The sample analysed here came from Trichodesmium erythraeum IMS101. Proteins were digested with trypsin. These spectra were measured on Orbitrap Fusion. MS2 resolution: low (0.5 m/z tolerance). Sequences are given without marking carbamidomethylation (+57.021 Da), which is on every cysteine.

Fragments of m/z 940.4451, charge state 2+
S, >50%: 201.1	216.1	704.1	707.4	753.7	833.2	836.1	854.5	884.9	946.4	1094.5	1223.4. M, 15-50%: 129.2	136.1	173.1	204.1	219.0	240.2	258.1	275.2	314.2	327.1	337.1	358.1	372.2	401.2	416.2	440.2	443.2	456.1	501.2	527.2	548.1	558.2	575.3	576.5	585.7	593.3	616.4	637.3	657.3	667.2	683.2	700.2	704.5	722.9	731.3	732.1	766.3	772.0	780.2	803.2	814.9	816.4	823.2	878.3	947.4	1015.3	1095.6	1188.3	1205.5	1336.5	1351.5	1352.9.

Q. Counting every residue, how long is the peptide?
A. A total of 15 residues.

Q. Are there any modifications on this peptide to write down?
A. No, none to report.

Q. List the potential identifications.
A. SLISQQEFNEENWQK, probability 99%

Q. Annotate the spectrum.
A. 275.2 -> y2 | 575.3 -> y4 | 704.1 -> y5 | 833.2 -> y6 | 947.4 -> y7 | 1094.5 -> y8 | 1223.4 -> y9 | 1351.5 -> y10 | 201.1 -> b2 | 314.2 -> b3 | 401.2 -> b4 | 657.3 -> b6 | 443.2 -> y3-H2O | 816.4 -> y6-NH3 | 1205.5 -> y9-H2O | 173.1 -> a2 | 1095.6 -> y8 iso1

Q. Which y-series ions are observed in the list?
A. y2, y4, y5, y6, y7, y8, y9 and y10.

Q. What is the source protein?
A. ADP-ribosylation/Crystallin J1 (Tery_2665, Q111G6), residues 69 to 83.

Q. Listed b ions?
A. b2, b3, b4 and b6.

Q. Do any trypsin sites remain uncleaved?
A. No missed cleavages.